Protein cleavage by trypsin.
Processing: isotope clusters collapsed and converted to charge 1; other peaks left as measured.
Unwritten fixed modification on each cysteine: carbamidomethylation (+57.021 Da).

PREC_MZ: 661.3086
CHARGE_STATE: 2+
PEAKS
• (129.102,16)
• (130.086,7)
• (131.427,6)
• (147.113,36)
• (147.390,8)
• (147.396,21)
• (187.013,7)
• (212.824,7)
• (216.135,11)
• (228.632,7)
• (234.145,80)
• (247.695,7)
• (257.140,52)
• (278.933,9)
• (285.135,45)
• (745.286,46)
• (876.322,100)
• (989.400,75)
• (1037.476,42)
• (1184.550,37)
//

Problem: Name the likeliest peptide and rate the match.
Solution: {"HFDETDMLVSK": "99%"}

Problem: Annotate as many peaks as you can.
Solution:
- b7, 876.322
- y2, 234.145
- b8, 989.400
- a2, 257.140
- b6, 745.286
- b2, 285.135
- y9, 1037.476
- y10, 1184.550
- y1, 147.113
- y1-H2O, 129.102
- y2-H2O, 216.135
- y1-NH3, 130.086

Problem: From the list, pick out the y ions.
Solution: y1, y2, y9 and y10.

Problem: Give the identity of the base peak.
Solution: Assignment for m/z 876.322: b7, i.e. the first 7 residues (HFDETDM), charge 1+.

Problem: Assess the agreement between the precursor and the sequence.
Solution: Against the calculated m/z of 661.3083, the error is +0.5 ppm.